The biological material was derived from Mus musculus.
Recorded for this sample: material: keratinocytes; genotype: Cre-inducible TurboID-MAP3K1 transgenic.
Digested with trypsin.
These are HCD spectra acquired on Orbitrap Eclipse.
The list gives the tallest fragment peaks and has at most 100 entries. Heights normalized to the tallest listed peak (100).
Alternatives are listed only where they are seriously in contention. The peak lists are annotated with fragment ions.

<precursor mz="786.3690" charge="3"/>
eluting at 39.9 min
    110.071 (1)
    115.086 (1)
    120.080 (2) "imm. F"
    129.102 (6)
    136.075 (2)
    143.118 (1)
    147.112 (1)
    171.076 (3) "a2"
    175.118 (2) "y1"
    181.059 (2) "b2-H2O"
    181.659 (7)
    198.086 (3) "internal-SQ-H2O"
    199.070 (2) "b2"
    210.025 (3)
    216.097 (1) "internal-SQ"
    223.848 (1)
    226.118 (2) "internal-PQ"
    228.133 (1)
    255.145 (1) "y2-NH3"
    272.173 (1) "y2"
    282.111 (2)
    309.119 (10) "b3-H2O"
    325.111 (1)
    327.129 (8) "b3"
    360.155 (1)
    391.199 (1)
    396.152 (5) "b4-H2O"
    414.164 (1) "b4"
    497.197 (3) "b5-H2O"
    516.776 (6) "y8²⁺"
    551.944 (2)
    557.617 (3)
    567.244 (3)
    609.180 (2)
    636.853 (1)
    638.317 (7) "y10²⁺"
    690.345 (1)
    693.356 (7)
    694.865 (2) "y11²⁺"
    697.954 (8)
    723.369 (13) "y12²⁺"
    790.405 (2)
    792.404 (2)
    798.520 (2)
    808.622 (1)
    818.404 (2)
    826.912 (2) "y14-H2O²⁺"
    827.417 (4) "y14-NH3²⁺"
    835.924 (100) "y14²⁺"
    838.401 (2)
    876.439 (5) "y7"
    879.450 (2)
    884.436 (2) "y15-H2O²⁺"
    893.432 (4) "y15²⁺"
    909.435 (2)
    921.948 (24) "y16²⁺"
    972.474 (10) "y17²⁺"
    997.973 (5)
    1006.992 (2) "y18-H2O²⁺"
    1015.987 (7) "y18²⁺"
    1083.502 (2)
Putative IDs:
1. (-17.03)-QSQSTGDPQGLQDRPSC(+57.02)FIPR (99%)
Formula: C98H153N31O35S
Precursor mass error: -0.6 ppm
Explained intensity: 75%
Bonds covered: 13 of 20
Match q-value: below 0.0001
Source protein: Protein Shroom2 (Shroom2, A2ALU4)
Position in protein: 257-277
Taxon: Mus musculus
Observed mass: 2356.085 Da